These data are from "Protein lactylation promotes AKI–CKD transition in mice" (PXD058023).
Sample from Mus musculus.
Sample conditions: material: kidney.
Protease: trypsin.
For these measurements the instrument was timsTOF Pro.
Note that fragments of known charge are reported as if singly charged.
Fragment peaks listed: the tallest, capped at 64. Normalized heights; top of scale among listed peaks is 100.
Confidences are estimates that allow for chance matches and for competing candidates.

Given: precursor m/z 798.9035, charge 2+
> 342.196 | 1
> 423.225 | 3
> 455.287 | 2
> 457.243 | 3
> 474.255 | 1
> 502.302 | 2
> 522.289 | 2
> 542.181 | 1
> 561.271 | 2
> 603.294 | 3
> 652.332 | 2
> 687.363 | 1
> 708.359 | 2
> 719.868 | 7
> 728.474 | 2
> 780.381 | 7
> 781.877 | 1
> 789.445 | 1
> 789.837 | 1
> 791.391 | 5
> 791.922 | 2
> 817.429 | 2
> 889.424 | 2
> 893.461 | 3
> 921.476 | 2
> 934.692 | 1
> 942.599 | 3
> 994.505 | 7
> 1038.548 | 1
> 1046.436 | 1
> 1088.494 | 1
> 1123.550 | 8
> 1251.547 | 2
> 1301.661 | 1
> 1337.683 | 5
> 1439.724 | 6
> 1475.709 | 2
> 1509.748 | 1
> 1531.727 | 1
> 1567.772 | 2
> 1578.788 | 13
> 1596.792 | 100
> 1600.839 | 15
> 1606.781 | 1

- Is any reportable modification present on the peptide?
  Yes - hydroxyisobutyrylation on K4.

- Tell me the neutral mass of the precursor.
  1595.792 Da, calculated as (m/z − 1.00728) × 2.

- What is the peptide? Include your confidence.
  SATK(hib)ETLEEVFEK
Confidence: 90%

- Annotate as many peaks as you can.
  423.23 y(3)
474.26 b(4)
522.29 y(4)
603.29 b(5)
652.33 b(11)-18(2+)
719.87 y(11)(2+)
780.38 y(6)
817.43 b(7)
893.46 y(7)
994.51 y(8)
1123.55 y(9)
1337.68 y(10)
1509.75 y(12)
1596.79 p